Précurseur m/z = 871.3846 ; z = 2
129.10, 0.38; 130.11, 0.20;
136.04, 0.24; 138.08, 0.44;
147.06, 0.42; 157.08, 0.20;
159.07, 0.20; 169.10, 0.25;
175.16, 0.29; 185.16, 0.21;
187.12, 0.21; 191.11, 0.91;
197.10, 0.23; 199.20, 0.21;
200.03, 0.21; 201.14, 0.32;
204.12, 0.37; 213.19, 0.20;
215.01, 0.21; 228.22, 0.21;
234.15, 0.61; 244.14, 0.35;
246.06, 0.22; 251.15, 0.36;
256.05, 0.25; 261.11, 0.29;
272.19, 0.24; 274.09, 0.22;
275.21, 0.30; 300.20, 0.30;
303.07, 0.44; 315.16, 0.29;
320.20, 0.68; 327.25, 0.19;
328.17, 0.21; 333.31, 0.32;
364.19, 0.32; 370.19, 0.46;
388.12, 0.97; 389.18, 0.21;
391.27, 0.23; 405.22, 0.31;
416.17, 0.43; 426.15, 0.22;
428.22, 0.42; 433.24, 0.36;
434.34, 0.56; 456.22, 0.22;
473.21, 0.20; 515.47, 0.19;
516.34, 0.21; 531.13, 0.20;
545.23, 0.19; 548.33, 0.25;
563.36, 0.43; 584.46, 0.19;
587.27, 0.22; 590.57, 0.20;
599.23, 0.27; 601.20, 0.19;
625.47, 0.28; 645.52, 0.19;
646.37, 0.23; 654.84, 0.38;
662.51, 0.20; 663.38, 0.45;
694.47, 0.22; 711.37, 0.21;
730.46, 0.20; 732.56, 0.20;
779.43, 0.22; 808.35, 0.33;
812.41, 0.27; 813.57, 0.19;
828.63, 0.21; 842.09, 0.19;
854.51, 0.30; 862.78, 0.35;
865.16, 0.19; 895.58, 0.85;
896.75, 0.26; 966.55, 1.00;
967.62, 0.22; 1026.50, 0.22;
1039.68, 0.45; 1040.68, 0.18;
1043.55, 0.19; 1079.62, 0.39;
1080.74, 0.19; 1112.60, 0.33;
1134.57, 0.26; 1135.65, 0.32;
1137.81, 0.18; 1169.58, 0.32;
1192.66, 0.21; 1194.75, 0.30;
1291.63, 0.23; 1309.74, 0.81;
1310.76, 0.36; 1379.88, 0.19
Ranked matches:
  (carb)-M(ox)EIDDLASNMETVSK (prob. 90%)
Monoisotopic mass: 1740.7546 Da
Precursor error: +0.0 ppm
Cleavages seen: 14 of 14
Species: Mus musculus
Measured neutral mass: 1740.755 Da
Residues the ladder does not order: none
Fragment matches: 129.10: y1-H2O, 147.06: y1, 191.11: b1, 234.15: y2, 320.20: b2, 333.31: y3, 405.22: a3, 433.24: b3, 434.34: y4, 548.33: b4, 563.36: y5, 663.38: b5, 694.47: y6, 808.35: y7, 862.78: precursor-H2O^2, 895.58: y8, 896.75: y8+i, 966.55: y9, 967.62: y9+i, 1079.62: y10, 1080.74: y10+i, 1194.75: y11, 1291.63: y12-H2O or b11-NH3, 1309.74: y12, 1310.76: y12+i

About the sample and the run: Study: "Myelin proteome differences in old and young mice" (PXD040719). The analysed material came from Mus musculus. Sample conditions: strain: C57BL/6J; material: sciatic nerve myelin fraction (pooled nerves); extract: myelin isolated by sucrose gradient ultracentrifugation. Proteins were proteolysed with trypsin. Setup: Orbitrap Fusion Lumos, HCD. Fragment m/z values are accurate only to about 0.5.